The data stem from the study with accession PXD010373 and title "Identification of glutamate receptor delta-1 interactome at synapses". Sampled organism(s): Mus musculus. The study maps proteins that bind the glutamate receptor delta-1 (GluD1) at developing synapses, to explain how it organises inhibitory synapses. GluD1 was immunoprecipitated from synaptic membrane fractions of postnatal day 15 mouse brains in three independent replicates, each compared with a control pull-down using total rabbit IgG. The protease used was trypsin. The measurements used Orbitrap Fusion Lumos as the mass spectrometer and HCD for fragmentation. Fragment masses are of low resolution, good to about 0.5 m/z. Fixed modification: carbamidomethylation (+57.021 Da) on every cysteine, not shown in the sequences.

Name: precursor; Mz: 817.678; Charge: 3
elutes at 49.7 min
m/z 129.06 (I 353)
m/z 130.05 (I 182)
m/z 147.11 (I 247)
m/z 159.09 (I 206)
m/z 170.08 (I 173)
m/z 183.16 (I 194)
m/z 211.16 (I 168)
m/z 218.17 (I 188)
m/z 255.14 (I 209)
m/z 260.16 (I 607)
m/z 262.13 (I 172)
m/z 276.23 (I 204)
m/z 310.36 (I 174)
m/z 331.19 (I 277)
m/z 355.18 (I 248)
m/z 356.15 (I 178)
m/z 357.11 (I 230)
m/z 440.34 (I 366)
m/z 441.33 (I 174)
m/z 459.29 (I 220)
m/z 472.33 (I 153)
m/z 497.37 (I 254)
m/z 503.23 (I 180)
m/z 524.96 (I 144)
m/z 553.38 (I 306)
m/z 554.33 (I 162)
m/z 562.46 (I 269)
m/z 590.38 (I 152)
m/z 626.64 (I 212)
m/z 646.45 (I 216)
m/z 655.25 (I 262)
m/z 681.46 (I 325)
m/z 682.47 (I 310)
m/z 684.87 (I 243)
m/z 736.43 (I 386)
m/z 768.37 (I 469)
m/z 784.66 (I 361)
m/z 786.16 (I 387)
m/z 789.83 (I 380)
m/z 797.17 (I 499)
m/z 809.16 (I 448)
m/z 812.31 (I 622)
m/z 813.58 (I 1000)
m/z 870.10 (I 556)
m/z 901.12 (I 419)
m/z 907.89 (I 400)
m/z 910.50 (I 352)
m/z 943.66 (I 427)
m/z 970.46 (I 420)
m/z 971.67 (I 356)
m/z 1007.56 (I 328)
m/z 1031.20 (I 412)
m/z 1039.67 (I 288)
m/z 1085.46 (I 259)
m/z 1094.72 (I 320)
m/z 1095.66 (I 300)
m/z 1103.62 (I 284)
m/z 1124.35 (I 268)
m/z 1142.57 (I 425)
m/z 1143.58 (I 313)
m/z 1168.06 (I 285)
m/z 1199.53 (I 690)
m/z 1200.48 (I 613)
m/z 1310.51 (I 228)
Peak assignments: y2 = 255.14; y4 = 440.34; y5 = 553.38; y7 = 681.46; y8 = 768.37; y10 = 970.46; y11 = 1085.46; y12 = 1142.57; y13 = 1199.53; b2 = 260.16; b3 = 331.19; b4 = 459.29; b5 = 590.38; b8^2 = 497.37; b9 = 1124.35; b14^2 = 784.66; b11-H2O^2 = 646.45; b11^2 or y14-H2O^2 = 655.25; y12 13C = 1143.58; y13 13C = 1200.48
Match: MQAQMQM[Oxidation]QMQGGDSDSGALGQHV (toss-up, 60%); or MQAQMQMQM[Oxidation]QGGDSDSGALGQHV (long shot, 25%); or MQAQM[Oxidation]QMQMQGGDSDSGALGQHV (long shot, 10%)
The doubt is over which residue is modified.
Protein's organism: Mus musculus
Measured neutral mass: 2450.012 Da